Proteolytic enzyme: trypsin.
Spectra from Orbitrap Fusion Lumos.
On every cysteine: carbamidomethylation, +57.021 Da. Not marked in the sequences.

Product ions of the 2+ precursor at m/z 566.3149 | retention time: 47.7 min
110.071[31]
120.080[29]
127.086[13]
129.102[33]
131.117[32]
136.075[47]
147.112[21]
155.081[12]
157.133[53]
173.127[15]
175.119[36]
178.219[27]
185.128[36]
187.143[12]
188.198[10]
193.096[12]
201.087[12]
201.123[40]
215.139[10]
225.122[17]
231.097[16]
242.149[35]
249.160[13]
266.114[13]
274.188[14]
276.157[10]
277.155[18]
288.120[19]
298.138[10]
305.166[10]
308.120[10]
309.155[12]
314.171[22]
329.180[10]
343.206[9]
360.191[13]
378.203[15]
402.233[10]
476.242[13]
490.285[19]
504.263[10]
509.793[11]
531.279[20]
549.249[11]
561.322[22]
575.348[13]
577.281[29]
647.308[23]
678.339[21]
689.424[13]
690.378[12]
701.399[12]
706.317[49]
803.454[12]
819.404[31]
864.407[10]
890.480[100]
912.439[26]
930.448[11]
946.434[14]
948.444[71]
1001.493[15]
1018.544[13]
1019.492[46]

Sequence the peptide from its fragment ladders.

With a charge of 2+, the precursor at m/z 566.3149 amounts to 1130.615 Da as a neutral molecule.

Beginning at water plus a proton (19.018), read the y ions from the C-terminus:
y1 147.112: +128.094 = K
y2 276.157: +129.045 = E
y4 490.285: +214.128 = possibly L/I + T (order not shown)
y5 561.322: +71.037 = A
y6 690.378: +129.056 = E
y7 803.454: +113.076 = L/I
y8 890.480: +87.026 = S
y9 1018.544: +128.064 = Q
MH+ - last y ion: 113.08 = L/I

b series read N-terminus first; origin at a proton (1.007):
b2 242.149: +241.142 = possibly L/I + Q (order not shown)
b3 329.180: +87.031 = S

Combined: LQSLEA(214.128 Da)EK. These steps give only the mass of each gap. Read L as L or I.

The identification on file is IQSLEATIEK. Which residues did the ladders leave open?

Gap 214.128 -> TI (214.132)
Total: 1130.618 Da calculated, 1130.615 Da from the precursor.

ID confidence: 99%
Peak labels: 147.11 = y1 | 276.16 = y2 | 490.29 = y4 | 561.32 = y5 | 690.38 = y6 | 803.45 = y7 | 402.23 = y7^2 | 890.48 = y8 | 1018.54 = y9 | 242.15 = b2 | 329.18 = b3 | 129.10 = y1-H2O | 225.12 = b2-NH3 | 314.17 = int. LEA